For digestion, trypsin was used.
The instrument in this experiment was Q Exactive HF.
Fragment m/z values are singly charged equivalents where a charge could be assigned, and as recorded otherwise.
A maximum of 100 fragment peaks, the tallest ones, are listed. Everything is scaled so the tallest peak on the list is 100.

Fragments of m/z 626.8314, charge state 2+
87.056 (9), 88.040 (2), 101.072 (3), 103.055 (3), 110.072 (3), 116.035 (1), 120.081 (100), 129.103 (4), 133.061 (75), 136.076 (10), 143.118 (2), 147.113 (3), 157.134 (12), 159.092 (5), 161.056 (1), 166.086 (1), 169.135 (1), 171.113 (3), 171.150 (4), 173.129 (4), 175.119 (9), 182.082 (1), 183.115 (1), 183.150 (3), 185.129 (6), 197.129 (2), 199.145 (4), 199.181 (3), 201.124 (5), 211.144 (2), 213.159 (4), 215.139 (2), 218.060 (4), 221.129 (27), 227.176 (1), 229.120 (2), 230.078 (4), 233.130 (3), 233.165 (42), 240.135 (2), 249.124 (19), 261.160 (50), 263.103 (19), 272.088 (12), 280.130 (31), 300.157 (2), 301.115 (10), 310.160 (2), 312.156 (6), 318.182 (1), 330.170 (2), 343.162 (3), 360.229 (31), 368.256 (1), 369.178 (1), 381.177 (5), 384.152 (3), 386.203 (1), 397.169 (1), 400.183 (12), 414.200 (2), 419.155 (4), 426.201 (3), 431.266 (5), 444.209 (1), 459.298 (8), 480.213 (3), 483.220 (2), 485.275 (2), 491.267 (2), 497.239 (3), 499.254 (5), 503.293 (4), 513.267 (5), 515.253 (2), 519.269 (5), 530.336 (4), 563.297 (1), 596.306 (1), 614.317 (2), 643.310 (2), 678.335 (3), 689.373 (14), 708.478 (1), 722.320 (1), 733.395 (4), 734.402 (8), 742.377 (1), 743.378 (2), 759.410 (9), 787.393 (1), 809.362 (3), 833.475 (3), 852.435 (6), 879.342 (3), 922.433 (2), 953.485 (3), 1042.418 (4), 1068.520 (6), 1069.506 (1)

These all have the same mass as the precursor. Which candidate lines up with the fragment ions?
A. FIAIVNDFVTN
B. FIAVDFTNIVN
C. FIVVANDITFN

The peptide is FIVVANDITFN (C).

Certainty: almost certain
Fragment ions: 87.06 = imm(N), 88.04 = imm(D), 116.04 = y1-NH3, 120.08 = imm(F), 133.06 = y1, 143.12 = int(VA-CO), 171.11 = int(VA), 171.15 = int(VV-CO), 197.13 = int(IT-H2O), 199.15 = int(VV), 201.12 = int(DI-CO), 213.16 = int(IV), 215.14 = int(IT), 221.13 = int(TF-CO), 229.12 = int(DI), 230.08 = int(ND), 233.17 = a2, 249.12 = int(TF), 261.16 = b2, 263.10 = y2-NH3, 280.13 = y2, 301.12 = int(AND), 343.16 = int(NDI), 360.23 = b3, 381.18 = y3, 400.18 = int(VAND), 414.20 = int(ANDI), 444.21 = int(NDIT), 459.30 = b4, 530.34 = b5, 742.38 = b7-NH3, 759.41 = b7